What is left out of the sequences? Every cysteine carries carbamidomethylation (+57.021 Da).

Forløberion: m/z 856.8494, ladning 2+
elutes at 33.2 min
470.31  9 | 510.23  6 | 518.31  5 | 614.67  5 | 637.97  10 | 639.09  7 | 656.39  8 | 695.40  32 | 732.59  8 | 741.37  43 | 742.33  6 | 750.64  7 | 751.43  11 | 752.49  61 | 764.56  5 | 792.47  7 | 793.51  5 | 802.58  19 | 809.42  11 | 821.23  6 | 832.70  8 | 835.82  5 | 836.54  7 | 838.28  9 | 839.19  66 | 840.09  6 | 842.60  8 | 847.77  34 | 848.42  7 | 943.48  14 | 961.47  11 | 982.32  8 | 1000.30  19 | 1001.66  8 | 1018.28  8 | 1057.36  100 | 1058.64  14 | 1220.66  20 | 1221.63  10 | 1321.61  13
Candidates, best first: {"CACTYGFTGPQCER[Label:13C(6)]": "very strong"}
PTMs: a heavy SILAC label on R14
Molecular formula: C63[13C]6H103N21O24S3
Calculated monoisotopic mass: 1711.6848 Da
Mass error: -0.3 ppm
Share of listed intensity explained: 60%
Cleavages seen: 7 of 13
Protein match: Fibrillin-1 (Fbn1, Q61554)
Taxon: Mus musculus
Neutral mass: 1711.684 Da
Residues the ladder does not order: C1-A2, G6-T8, P10-Q11, C12-R14
What each peak is: y3+ 470.31; b5+ 656.39; y5+ 695.40; y12++ 741.37; y6+ 752.49; y7-NH3+ 836.54; precursor-H2O++ 847.77; b8-H2O+ 943.48; b8+ 961.47; b9-H2O+ or y8+ 1000.30; b9+ 1018.28; y9+ 1057.36; y10+ 1220.66; y10+ isotope 1221.63; y11+ 1321.61

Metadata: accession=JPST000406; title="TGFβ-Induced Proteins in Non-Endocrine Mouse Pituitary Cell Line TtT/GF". The sample derives from Mus musculus. Recorded for this sample: strain: TtT/GF; material: cultured cells; silac mix: vehicle (light) and TGFβ (heavy); fraction: fraction 9. Digestion protease: trypsin. The instrument was LTQ Orbitrap. Fragments were measured at unit resolution, so match them within 0.5 m/z.